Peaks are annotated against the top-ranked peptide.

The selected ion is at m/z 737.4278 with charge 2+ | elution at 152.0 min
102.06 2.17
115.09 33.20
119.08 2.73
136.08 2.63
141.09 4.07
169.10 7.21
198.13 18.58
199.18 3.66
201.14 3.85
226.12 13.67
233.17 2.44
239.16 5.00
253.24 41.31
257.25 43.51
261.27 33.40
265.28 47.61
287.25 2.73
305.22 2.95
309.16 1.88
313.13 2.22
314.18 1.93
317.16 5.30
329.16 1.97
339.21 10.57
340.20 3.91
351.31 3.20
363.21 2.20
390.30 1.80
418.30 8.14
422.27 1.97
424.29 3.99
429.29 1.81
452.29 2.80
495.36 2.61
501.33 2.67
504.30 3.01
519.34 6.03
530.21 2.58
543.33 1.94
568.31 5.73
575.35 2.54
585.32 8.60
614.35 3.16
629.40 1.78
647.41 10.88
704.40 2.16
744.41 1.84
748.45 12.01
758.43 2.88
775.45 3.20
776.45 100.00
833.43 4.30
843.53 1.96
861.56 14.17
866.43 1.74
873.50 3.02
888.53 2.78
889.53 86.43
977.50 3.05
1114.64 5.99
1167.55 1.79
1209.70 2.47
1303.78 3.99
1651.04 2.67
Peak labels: y5 at 585.32, b1 at 418.30, b2 at 519.34, b3 at 647.41, b4 at 776.45, b5 at 889.53, b7 at 1114.64, b2-18 at 501.33, b3-18 at 629.40, b4-18 at 758.43, a1 at 390.30, a4 at 748.45, int IPQL at 452.29, imm(E) at 102.06
Peptide: (tmtpro)-ITQEIPQLLD [99%]
Calculated monoisotopic mass: 1472.8411 Da
Bond coverage: 6 of 9
Source protein: Neutral cholesterol ester hydrolase 1 (Nceh1, G3H6H1)
Protein's organism: Cricetulus griseus
Precursor neutral mass: 1472.841 Da
Peptide ends: one end was not made by the enzyme

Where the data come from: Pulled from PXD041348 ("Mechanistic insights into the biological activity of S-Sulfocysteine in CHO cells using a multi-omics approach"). Sample species: Cricetulus griseus. Sample details: run type: fraction series; strain: CHO-K1 GS; material: cells; extract: tryptic peptides, high pH reversed-phase fraction; fraction: fraction 2. Digestion enzyme: trypsin. Data were collected on timsTOF Pro.